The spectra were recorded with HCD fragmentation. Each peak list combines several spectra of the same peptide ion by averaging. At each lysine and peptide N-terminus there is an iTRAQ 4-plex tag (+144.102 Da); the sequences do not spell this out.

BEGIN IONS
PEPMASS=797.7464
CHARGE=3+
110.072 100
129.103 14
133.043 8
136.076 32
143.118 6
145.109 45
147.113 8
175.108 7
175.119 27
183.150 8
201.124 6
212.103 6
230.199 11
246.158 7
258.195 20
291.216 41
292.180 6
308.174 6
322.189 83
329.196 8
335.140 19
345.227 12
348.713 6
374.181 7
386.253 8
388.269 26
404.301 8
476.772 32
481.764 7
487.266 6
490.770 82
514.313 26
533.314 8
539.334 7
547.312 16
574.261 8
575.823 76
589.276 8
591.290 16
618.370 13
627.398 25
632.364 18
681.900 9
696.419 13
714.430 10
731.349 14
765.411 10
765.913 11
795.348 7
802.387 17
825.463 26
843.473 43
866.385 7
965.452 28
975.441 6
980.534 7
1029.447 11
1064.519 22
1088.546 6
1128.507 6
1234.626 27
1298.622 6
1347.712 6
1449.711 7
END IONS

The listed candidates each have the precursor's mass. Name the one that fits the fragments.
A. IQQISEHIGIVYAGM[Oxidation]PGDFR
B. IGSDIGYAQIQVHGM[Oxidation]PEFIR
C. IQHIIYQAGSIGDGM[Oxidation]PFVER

A, IQQISEHIGIVYAGM[Oxidation]PGDFR.

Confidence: firm
Explained peaks:
m/z 110.07: H immonium
m/z 136.08: Y immonium
m/z 145.11: cleaved tag
m/z 175.12: y1
m/z 201.12: internal IS
m/z 230.20: a1
m/z 258.20: b1
m/z 308.17: internal HIG
m/z 322.19: y2
m/z 386.25: b2
m/z 481.76: b7-H2O(2+)
m/z 490.77: b7(2+)
m/z 514.31: b3
m/z 547.31: b8(2+)
m/z 574.26: y5-NH3
m/z 575.82: b9(2+)
m/z 591.29: y5
m/z 627.40: b4
m/z 632.36: b10(2+)
m/z 681.90: b11(2+)
m/z 696.42: b5-H2O
m/z 714.43: b5
m/z 731.35: y7-CH4SO
m/z 795.35: y7
m/z 802.39: y8-CH4SO
m/z 825.46: b6-H2O
m/z 843.47: b6
m/z 866.39: y8
m/z 965.45: y9-CH4SO
m/z 980.53: b7
m/z 1029.45: y9
m/z 1064.52: y10-CH4SO
m/z 1234.63: y12-CH4SO
m/z 1298.62: y12
m/z 1347.71: y13-CH4SO